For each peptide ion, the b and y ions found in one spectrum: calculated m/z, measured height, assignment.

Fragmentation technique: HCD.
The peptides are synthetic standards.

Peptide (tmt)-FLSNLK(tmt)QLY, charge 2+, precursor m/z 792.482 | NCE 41
182.081	40	y1
295.165	10	y2
377.239	999	b1
490.323	460	b2
577.355	320	b3
581.373	440	b6^2
645.403	380	b7^2
691.398	639	b4
701.945	70	b8^2
780.482	240	y4
804.482	330	b5
893.566	90	y5
1007.609	150	y6
1094.641	110	y7
1161.740	10	b6
1207.725	90	y8

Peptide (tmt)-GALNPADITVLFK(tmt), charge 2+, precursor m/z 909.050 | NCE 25
585.356	999	b4
868.473	999	b7
949.628	500	y6
1232.745	500	y9

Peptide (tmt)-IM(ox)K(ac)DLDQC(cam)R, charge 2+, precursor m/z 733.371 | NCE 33
175.119	250	y1
335.150	70	y2
343.254	390	b1
388.215	40	b4^2
463.208	999	y3
490.290	50	b2
578.235	50	y4
691.319	480	y5
775.422	130	b4
806.346	60	y6
888.506	30	b5
976.452	50	y7
1003.533	110	b6
1123.487	30	y8
1131.592	20	b7
1291.622	10	b8

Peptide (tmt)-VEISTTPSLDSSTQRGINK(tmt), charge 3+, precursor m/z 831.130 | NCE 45
329.239	460	b1
376.276	280	y1
458.281	999	b2
490.319	230	y2
571.365	290	b3
603.403	60	y3
610.351	190	y9^2
658.397	280	b4
660.424	230	y4
667.865	10	y10^2
759.445	170	b5
816.449	130	y13^2
860.493	150	b6
1001.536	20	b17^2
1017.555	20	y17^2
1044.578	60	b8
1132.664	20	y8
1219.696	120	y9
1272.688	20	b10
1334.723	30	y10
1534.839	20	y12
1631.891	60	y13

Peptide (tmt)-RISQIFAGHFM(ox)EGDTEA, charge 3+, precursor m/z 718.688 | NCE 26
219.098	217	y2
320.145	261	y3
357.727	87	b4^2
487.803	304	b6^2
523.321	261	b7^2
551.832	217	b8^2
620.362	999	b9^2
693.896	608	b10^2
767.414	608	b11^2
831.935	304	b12^2
860.446	174	b13^2
917.959	869	b14^2
968.483	391	b15^2
1033.004	217	b16^2

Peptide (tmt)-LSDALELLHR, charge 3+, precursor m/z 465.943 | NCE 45
156.593	30	y2^2
175.119	320	y1
213.135	10	y3^2
312.178	150	y2
343.254	110	b1
425.262	160	y3
426.259	30	y7^2
430.286	80	b2
538.346	130	y4
545.313	999	b3
616.350	310	b4
667.389	90	y5
729.434	60	b5
858.477	30	b6

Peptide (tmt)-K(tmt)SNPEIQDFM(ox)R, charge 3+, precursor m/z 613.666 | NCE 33
175.119	150	y1
294.218	60	b1^2
337.734	70	b2^2
394.755	579	b3^2
443.282	50	b4^2
469.223	190	y3
507.803	539	b5^2
526.247	30	y8^2
564.345	260	b6^2
584.250	30	y4
587.428	20	b1
628.374	170	b7^2
674.460	10	b2
685.888	999	b8^2
712.308	50	y5
759.422	100	b9^2
788.503	100	b3
825.392	50	y6
832.940	40	b10^2
954.435	10	y7
1014.598	20	b5
1051.488	40	y8
1127.682	20	b6

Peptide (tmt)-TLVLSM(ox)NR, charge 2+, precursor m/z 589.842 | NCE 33
175.119	599	y1
289.162	200	y2
331.218	599	b1
444.302	599	b2
543.370	999	b3
656.454	599	b4
743.486	200	b5

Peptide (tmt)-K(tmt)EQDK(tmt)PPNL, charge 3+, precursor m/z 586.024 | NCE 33
132.102	20	y1
246.145	10	y2
294.218	80	b1^2
343.198	70	y3
358.739	260	b2^2
422.768	140	b3^2
440.250	569	y4
480.282	999	b4^2
520.801	60	y7^2
658.911	529	b5^2
707.437	20	b6^2
797.508	330	y5
812.985	20	b8^2
912.535	30	y6
959.556	90	b4
1040.594	30	y7
1169.636	30	y8

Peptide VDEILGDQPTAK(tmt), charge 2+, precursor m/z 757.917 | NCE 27
215.103	130	b2
344.145	430	b3
376.276	160	y1
447.313	90	y2
457.229	270	b4
473.264	20	y7^2
529.806	80	y8^2
548.361	70	y3
570.313	80	b5
586.348	20	y9^2
627.335	10	b6
645.413	999	y4
742.362	50	b7
773.472	160	y5
870.420	40	b8
888.499	100	y6
945.520	470	y7
1058.604	160	y8

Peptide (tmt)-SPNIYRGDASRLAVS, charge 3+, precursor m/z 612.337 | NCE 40
106.050	70	y1
205.118	110	y2
317.202	569	b1
480.777	140	b6^2
509.288	40	b7^2
528.298	999	b3
566.801	509	b8^2
597.815	30	y11^2
602.320	260	b9^2
641.382	519	b4
645.836	200	b10^2
654.357	170	y12^2
703.410	539	y7
711.378	30	y13^2
723.886	30	b11^2
759.905	200	y14^2
804.445	130	b5
818.437	80	y8
875.458	310	y9

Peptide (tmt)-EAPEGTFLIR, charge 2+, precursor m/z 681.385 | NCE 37
175.119	879	y1
288.203	80	y2
359.213	999	b1
401.287	60	y3
430.250	679	b2
466.764	20	y8^2
527.303	40	b3
548.355	60	y4
649.403	30	y5
656.345	220	b4
706.425	460	y6
713.367	190	b5
814.414	559	b6
835.467	70	y7
932.520	649	y8
961.483	549	b7
1003.557	649	y9
1074.567	300	b8
1187.651	150	b9

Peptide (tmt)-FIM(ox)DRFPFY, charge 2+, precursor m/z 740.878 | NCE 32
182.081	80	y1
329.150	160	y2
377.239	659	b1
426.202	490	y3
454.747	390	b5^2
490.323	350	b2
528.281	160	b6^2
573.271	190	y4
576.807	70	b7^2
637.358	130	b3
729.372	999	y5
752.385	270	b4
844.399	120	y6
991.434	90	y7